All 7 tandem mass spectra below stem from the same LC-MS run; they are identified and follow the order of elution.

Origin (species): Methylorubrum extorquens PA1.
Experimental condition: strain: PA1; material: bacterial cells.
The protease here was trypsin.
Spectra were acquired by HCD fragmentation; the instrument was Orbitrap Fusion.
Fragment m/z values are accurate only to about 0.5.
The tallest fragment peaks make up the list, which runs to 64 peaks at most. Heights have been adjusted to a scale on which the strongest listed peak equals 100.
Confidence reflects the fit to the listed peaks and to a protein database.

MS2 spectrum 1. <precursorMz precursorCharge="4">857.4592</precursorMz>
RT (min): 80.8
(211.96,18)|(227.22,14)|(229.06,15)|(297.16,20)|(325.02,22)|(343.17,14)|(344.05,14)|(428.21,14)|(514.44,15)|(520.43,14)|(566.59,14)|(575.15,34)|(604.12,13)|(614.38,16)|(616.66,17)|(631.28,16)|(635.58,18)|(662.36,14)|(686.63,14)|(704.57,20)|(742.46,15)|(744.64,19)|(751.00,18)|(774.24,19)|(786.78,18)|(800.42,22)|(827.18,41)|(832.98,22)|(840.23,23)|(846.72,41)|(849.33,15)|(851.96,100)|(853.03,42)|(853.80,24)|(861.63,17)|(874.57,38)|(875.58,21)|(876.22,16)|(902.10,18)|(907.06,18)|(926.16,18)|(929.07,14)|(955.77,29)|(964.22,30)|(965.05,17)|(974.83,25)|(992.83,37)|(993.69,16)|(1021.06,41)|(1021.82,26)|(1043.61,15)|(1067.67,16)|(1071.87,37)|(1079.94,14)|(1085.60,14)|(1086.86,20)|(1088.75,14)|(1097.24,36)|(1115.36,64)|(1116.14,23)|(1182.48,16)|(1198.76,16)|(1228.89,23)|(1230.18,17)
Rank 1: DLAKFEGIPGGISTGGNVAAALELAGRPEFQGKR 0.99
PTMs: none | Formula: C151H244N44O47 | Bond coverage: 15 of 33 | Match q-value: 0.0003
Fragment ions:
(211.96,18) (?)|(227.22,14) (?)|(229.06,15) (b2)|(297.16,20) (?)|(325.02,22) (?)|(343.17,14) (?)|(344.05,14) (?)|(428.21,14) (b4)|(514.44,15) (?)|(520.43,14) (?)|(566.59,14) (?)|(575.15,34) (b5)|(604.12,13) (?)|(614.38,16) (?)|(616.66,17) (?)|(631.28,16) (?)|(635.58,18) (y5)|(662.36,14) (y19^3)|(686.63,14) (?)|(704.57,20) (b6)|(742.46,15) (?)|(744.64,19) (?)|(751.00,18) (b16^2 or y13^2)|(774.24,19) (?)|(786.78,18) (y14^2)|(800.42,22) (?)|(827.18,41) (?)|(832.98,22) (?)|(840.23,23) (?)|(846.72,41) (?)|(849.33,15) (?)|(851.96,100) (y26^3)|(853.03,42) (?)|(853.80,24) (?)|(861.63,17) (y7)|(874.57,38) (b8)|(875.58,21) (b8 13C)|(876.22,16) (?)|(902.10,18) (?)|(907.06,18) (y17^2)|(926.16,18) (?)|(929.07,14) (?)|(955.77,29) (?)|(964.22,30) (y18^2 or b21^2)|(965.05,17) (?)|(974.83,25) (?)|(992.83,37) (y19^2)|(993.69,16) (?)|(1021.06,41) (?)|(1021.82,26) (?)|(1043.61,15) (y31^3)|(1067.67,16) (b11-18)|(1071.87,37) (y21^2)|(1079.94,14) (?)|(1085.60,14) (b11)|(1086.86,20) (?)|(1088.75,14) (?)|(1097.24,36) (?)|(1115.36,64) (y22^2)|(1116.14,23) (?)|(1182.48,16) (?)|(1198.76,16) (b12)|(1228.89,23) (y25^2)|(1230.18,17) (?)

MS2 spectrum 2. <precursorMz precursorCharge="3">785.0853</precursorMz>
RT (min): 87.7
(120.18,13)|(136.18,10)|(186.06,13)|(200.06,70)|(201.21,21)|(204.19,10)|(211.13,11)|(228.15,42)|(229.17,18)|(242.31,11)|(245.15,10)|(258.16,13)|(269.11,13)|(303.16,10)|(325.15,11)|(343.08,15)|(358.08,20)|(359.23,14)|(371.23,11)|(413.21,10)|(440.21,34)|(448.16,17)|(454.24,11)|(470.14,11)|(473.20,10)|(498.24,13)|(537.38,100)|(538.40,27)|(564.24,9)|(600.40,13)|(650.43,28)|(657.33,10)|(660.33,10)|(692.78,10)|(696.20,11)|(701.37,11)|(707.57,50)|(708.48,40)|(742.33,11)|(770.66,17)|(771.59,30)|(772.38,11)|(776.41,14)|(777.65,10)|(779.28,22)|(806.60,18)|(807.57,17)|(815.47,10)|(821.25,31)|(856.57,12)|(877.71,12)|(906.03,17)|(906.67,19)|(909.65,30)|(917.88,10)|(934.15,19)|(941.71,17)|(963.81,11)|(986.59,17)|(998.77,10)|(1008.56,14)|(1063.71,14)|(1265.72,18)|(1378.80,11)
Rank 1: NLDEAGIVYIGAEVHAGDILVGK 0.99
PTMs: none | Formula: C105H169N27O34 | Bond coverage: 14 of 22 | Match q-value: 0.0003 | From protein: DNA-directed RNA polymerase subunit beta (rpoB, A9W8N8) | Position in protein: 871-893 | Protein's organism: Methylorubrum extorquens
Fragment ions:
(120.18,13) (?)|(136.18,10) (immonium Y)|(186.06,13) (y2-18)|(200.06,70) (a2)|(201.21,21) (?)|(204.19,10) (y2)|(211.13,11) (b2-17)|(228.15,42) (b2)|(229.17,18) (?)|(242.31,11) (?)|(245.15,10) (?)|(258.16,13) (?)|(269.11,13) (?)|(303.16,10) (y3)|(325.15,11) (b3-18)|(343.08,15) (b3)|(358.08,20) (?)|(359.23,14) (?)|(371.23,11) (?)|(413.21,10) (?)|(440.21,34) (?)|(448.16,17) (?)|(454.24,11) (b4-18)|(470.14,11) (?)|(473.20,10) (?)|(498.24,13) (?)|(537.38,100) (?)|(538.40,27) (?)|(564.24,9) (?)|(600.40,13) (b6)|(650.43,28) (?)|(657.33,10) (?)|(660.33,10) (?)|(692.78,10) (?)|(696.20,11) (?)|(701.37,11) (y7)|(707.57,50) (?)|(708.48,40) (?)|(742.33,11) (?)|(770.66,17) (?)|(771.59,30) (y15^2)|(772.38,11) (?)|(776.41,14) (?)|(777.65,10) (?)|(779.28,22) (prec-18^3)|(806.60,18) (?)|(807.57,17) (?)|(815.47,10) (?)|(821.25,31) (y16^2)|(856.57,12) (?)|(877.71,12) (y17^2)|(906.03,17) (y18^2)|(906.67,19) (?)|(909.65,30) (y9)|(917.88,10) (?)|(934.15,19) (?)|(941.71,17) (y19^2)|(963.81,11) (?)|(986.59,17) (?)|(998.77,10) (?)|(1008.56,14) (y10)|(1063.71,14) (y21^2)|(1265.72,18) (y13)|(1378.80,11) (y14)

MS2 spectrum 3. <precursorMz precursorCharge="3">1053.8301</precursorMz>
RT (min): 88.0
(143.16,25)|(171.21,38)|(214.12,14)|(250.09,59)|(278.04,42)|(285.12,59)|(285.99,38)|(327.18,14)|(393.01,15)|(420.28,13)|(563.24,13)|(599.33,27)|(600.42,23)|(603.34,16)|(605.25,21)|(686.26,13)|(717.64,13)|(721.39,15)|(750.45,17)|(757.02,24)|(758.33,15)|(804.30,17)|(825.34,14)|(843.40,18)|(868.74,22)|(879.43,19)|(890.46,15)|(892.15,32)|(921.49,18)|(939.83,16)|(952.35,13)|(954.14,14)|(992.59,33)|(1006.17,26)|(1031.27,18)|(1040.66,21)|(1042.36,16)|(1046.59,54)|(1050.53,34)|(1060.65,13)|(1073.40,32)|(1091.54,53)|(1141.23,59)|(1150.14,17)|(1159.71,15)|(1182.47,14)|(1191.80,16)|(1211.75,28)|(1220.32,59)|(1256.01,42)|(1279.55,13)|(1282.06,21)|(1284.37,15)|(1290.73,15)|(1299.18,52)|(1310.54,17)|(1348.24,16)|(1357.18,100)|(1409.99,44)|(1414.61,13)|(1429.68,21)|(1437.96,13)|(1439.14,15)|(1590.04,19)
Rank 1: AVNYDSAGTVEFVAGQDKSFYFLEMNTR 0.90
PTMs: none | Formula: C141H207N35O46S | Bond coverage: 9 of 27 | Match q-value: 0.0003
Fragment ions:
(143.16,25) (a2 or b3^2)|(171.21,38) (b2)|(214.12,14) (?)|(250.09,59) (?)|(278.04,42) (?)|(285.12,59) (b3)|(285.99,38) (?)|(327.18,14) (?)|(393.01,15) (?)|(420.28,13) (?)|(563.24,13) (b5)|(599.33,27) (?)|(600.42,23) (?)|(603.34,16) (?)|(605.25,21) (?)|(686.26,13) (?)|(717.64,13) (?)|(721.39,15) (b7)|(750.45,17) (?)|(757.02,24) (?)|(758.33,15) (?)|(804.30,17) (?)|(825.34,14) (?)|(843.40,18) (?)|(868.74,22) (y14^2)|(879.43,19) (b9)|(890.46,15) (?)|(892.15,32) (?)|(921.49,18) (?)|(939.83,16) (?)|(952.35,13) (?)|(954.14,14) (?)|(992.59,33) (?)|(1006.17,26) (?)|(1031.27,18) (?)|(1040.66,21) (?)|(1042.36,16) (?)|(1046.59,54) (?)|(1050.53,34) (?)|(1060.65,13) (?)|(1073.40,32) (y8)|(1091.54,53) (y18^2)|(1141.23,59) (y19^2)|(1150.14,17) (?)|(1159.71,15) (?)|(1182.47,14) (y20-18^2)|(1191.80,16) (y20^2)|(1211.75,28) (?)|(1220.32,59) (y21^2 or y9)|(1256.01,42) (y22^2 or b23^2)|(1279.55,13) (?)|(1282.06,21) (?)|(1284.37,15) (?)|(1290.73,15) (?)|(1299.18,52) (y23^2)|(1310.54,17) (?)|(1348.24,16) (?)|(1357.18,100) (?)|(1409.99,44) (?)|(1414.61,13) (?)|(1429.68,21) (?)|(1437.96,13) (y25^2)|(1439.14,15) (?)|(1590.04,19) (?)

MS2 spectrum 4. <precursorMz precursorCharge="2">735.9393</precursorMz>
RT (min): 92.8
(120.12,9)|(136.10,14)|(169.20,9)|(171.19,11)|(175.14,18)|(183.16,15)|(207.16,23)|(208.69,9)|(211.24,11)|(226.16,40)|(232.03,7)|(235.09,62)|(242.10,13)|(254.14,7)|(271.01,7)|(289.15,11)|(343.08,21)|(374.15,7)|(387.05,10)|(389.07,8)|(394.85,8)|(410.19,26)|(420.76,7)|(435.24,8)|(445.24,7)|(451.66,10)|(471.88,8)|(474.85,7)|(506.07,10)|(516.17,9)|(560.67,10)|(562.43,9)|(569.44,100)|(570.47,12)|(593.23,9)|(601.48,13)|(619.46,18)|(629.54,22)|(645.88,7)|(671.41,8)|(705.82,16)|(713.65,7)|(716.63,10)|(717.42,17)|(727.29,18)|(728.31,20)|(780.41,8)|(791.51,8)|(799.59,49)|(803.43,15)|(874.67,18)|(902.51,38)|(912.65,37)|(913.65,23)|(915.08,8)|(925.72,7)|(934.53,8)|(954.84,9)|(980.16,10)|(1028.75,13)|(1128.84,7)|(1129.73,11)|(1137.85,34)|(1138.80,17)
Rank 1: YAVPQIAVLELVR 0.99
PTMs: none | Formula: C69H115N17O18 | Bond coverage: 8 of 12 | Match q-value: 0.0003
Fragment ions:
(120.12,9) (?)|(136.10,14) (?)|(169.20,9) (?)|(171.19,11) (?)|(175.14,18) (y1)|(183.16,15) (?)|(207.16,23) (a2)|(208.69,9) (?)|(211.24,11) (?)|(226.16,40) (?)|(232.03,7) (?)|(235.09,62) (b2)|(242.10,13) (?)|(254.14,7) (?)|(271.01,7) (?)|(289.15,11) (?)|(343.08,21) (?)|(374.15,7) (?)|(387.05,10) (?)|(389.07,8) (?)|(394.85,8) (?)|(410.19,26) (?)|(420.76,7) (?)|(435.24,8) (?)|(445.24,7) (?)|(451.66,10) (?)|(471.88,8) (?)|(474.85,7) (?)|(506.07,10) (?)|(516.17,9) (y4)|(560.67,10) (?)|(562.43,9) (?)|(569.44,100) (y10^2)|(570.47,12) (?)|(593.23,9) (?)|(601.48,13) (?)|(619.46,18) (?)|(629.54,22) (y5)|(645.88,7) (?)|(671.41,8) (?)|(705.82,16) (?)|(713.65,7) (?)|(716.63,10) (?)|(717.42,17) (?)|(727.29,18) (prec-18^2)|(728.31,20) (y6)|(780.41,8) (?)|(791.51,8) (?)|(799.59,49) (y7)|(803.43,15) (?)|(874.67,18) (?)|(902.51,38) (?)|(912.65,37) (y8)|(913.65,23) (y8 13C)|(915.08,8) (?)|(925.72,7) (?)|(934.53,8) (?)|(954.84,9) (?)|(980.16,10) (?)|(1028.75,13) (?)|(1128.84,7) (?)|(1129.73,11) (?)|(1137.85,34) (y10)|(1138.80,17) (y10 13C)

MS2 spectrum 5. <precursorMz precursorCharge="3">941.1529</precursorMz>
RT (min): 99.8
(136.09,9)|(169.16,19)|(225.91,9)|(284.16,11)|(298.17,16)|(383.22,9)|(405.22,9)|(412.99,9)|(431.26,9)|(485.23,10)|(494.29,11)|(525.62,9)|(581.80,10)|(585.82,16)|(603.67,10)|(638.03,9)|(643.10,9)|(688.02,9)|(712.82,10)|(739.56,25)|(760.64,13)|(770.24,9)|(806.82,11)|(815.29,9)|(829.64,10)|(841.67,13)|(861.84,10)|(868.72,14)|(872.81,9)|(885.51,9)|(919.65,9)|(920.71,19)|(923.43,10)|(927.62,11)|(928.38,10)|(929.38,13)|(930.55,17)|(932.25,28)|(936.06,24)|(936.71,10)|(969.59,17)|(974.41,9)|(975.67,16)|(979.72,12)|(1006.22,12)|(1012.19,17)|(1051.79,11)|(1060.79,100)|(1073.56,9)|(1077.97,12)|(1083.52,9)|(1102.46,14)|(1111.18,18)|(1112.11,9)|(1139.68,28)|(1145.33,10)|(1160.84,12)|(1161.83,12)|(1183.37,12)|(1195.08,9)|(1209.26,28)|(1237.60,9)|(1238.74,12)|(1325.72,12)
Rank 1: IAYGPVTPADVEGLLDAGLTEGGEHALR 0.90
PTMs: none | Formula: C124H197N33O42 | Bond coverage: 10 of 27 | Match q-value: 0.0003
Fragment ions:
(136.09,9) (immonium Y)|(169.16,19) (?)|(225.91,9) (?)|(284.16,11) (?)|(298.17,16) (?)|(383.22,9) (?)|(405.22,9) (b4)|(412.99,9) (?)|(431.26,9) (?)|(485.23,10) (?)|(494.29,11) (?)|(525.62,9) (?)|(581.80,10) (?)|(585.82,16) (?)|(603.67,10) (?)|(638.03,9) (?)|(643.10,9) (?)|(688.02,9) (?)|(712.82,10) (?)|(739.56,25) (y7)|(760.64,13) (?)|(770.24,9) (?)|(806.82,11) (y24^3 or b16^2)|(815.29,9) (?)|(829.64,10) (?)|(841.67,13) (?)|(861.84,10) (?)|(868.72,14) (?)|(872.81,9) (?)|(885.51,9) (?)|(919.65,9) (?)|(920.71,19) (?)|(923.43,10) (?)|(927.62,11) (?)|(928.38,10) (?)|(929.38,13) (?)|(930.55,17) (?)|(932.25,28) (?)|(936.06,24) (?)|(936.71,10) (?)|(969.59,17) (y9)|(974.41,9) (?)|(975.67,16) (?)|(979.72,12) (?)|(1006.22,12) (?)|(1012.19,17) (y20^2)|(1051.79,11) (y21-18^2)|(1060.79,100) (y21^2)|(1073.56,9) (?)|(1077.97,12) (?)|(1083.52,9) (?)|(1102.46,14) (?)|(1111.18,18) (y22^2)|(1112.11,9) (?)|(1139.68,28) (y11)|(1145.33,10) (?)|(1160.84,12) (y23^2)|(1161.83,12) (?)|(1183.37,12) (?)|(1195.08,9) (?)|(1209.26,28) (y24^2)|(1237.60,9) (y25^2)|(1238.74,12) (?)|(1325.72,12) (y13)

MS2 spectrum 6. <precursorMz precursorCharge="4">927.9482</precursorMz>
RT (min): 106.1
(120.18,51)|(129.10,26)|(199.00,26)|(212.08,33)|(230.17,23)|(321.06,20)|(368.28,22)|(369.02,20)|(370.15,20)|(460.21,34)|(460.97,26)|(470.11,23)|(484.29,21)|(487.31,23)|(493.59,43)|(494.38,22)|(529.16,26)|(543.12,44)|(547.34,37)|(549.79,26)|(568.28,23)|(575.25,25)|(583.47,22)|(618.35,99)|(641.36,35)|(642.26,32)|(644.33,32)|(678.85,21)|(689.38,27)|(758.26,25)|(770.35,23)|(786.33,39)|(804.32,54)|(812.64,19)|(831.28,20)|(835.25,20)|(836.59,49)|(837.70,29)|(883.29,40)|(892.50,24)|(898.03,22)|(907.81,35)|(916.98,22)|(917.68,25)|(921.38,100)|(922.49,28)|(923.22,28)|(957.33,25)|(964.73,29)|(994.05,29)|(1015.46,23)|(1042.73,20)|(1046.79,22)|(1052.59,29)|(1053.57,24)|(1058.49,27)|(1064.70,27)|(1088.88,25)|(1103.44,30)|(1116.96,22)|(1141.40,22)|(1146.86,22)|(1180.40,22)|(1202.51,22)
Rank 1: SAAAADGPEIFGDIPNFTDTQPTVQLSEFAASEVRG 0.90
PTMs: none | Formula: C162H246N42O58 | Bond coverage: 12 of 35 | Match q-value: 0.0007
Fragment ions:
(120.18,51) (immonium F)|(129.10,26) (?)|(199.00,26) (?)|(212.08,33) (?)|(230.17,23) (b3)|(321.06,20) (?)|(368.28,22) (?)|(369.02,20) (?)|(370.15,20) (?)|(460.21,34) (y4)|(460.97,26) (?)|(470.11,23) (?)|(484.29,21) (?)|(487.31,23) (b6)|(493.59,43) (?)|(494.38,22) (?)|(529.16,26) (?)|(543.12,44) (?)|(547.34,37) (y5)|(549.79,26) (?)|(568.28,23) (?)|(575.25,25) (?)|(583.47,22) (y11^2)|(618.35,99) (y6)|(641.36,35) (b8)|(642.26,32) (?)|(644.33,32) (?)|(678.85,21) (?)|(689.38,27) (y7)|(758.26,25) (?)|(770.35,23) (b9)|(786.33,39) (?)|(804.32,54) (?)|(812.64,19) (?)|(831.28,20) (?)|(835.25,20) (?)|(836.59,49) (y8)|(837.70,29) (y8 13C)|(883.29,40) (?)|(892.50,24) (?)|(898.03,22) (?)|(907.81,35) (?)|(916.98,22) (?)|(917.68,25) (?)|(921.38,100) (?)|(922.49,28) (?)|(923.22,28) (?)|(957.33,25) (?)|(964.73,29) (?)|(994.05,29) (?)|(1015.46,23) (?)|(1042.73,20) (?)|(1046.79,22) (?)|(1052.59,29) (y10)|(1053.57,24) (y10 13C)|(1058.49,27) (?)|(1064.70,27) (?)|(1088.88,25) (?)|(1103.44,30) (?)|(1116.96,22) (?)|(1141.40,22) (?)|(1146.86,22) (?)|(1180.40,22) (?)|(1202.51,22) (b13)

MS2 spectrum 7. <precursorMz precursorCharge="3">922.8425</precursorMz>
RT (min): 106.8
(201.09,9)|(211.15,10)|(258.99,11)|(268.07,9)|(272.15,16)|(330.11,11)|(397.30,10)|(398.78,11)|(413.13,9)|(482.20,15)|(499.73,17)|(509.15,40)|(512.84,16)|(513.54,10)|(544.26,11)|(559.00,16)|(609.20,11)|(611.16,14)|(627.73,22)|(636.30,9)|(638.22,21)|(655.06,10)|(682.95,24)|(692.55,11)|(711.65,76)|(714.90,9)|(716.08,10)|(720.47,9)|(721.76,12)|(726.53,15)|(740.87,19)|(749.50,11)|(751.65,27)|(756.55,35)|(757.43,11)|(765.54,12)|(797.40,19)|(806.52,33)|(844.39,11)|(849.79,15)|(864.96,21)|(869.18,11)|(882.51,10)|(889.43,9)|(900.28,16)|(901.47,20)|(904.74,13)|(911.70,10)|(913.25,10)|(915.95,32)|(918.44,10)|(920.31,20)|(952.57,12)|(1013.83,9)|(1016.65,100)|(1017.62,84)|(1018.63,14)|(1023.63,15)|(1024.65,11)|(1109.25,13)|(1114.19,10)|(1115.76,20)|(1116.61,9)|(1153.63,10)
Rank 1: IPPSTFLPVAEETGVIVPLGNFAIER 0.90
PTMs: none | Formula: C129H204N30O37 | Bond coverage: 9 of 25 | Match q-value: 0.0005
Fragment ions:
(201.09,9) (?)|(211.15,10) (b2)|(258.99,11) (?)|(268.07,9) (?)|(272.15,16) (?)|(330.11,11) (?)|(397.30,10) (?)|(398.78,11) (?)|(413.13,9) (?)|(482.20,15) (?)|(499.73,17) (?)|(509.15,40) (y9^2)|(512.84,16) (?)|(513.54,10) (?)|(544.26,11) (?)|(559.00,16) (?)|(609.20,11) (?)|(611.16,14) (?)|(627.73,22) (?)|(636.30,9) (?)|(638.22,21) (?)|(655.06,10) (?)|(682.95,24) (b13-18^2)|(692.55,11) (?)|(711.65,76) (b14-18^2)|(714.90,9) (?)|(716.08,10) (?)|(720.47,9) (b14^2)|(721.76,12) (?)|(726.53,15) (?)|(740.87,19) (?)|(749.50,11) (y6)|(751.65,27) (?)|(756.55,35) (b7)|(757.43,11) (b7 13C)|(765.54,12) (?)|(797.40,19) (?)|(806.52,33) (y7)|(844.39,11) (?)|(849.79,15) (?)|(864.96,21) (?)|(869.18,11) (?)|(882.51,10) (?)|(889.43,9) (?)|(900.28,16) (?)|(901.47,20) (?)|(904.74,13) (?)|(911.70,10) (?)|(913.25,10) (?)|(915.95,32) (?)|(918.44,10) (?)|(920.31,20) (?)|(952.57,12) (b9)|(1013.83,9) (?)|(1016.65,100) (y9)|(1017.62,84) (?)|(1018.63,14) (?)|(1023.63,15) (b10)|(1024.65,11) (b10 13C)|(1109.25,13) (?)|(1114.19,10) (?)|(1115.76,20) (y10)|(1116.61,9) (y10 13C)|(1153.63,10) (?)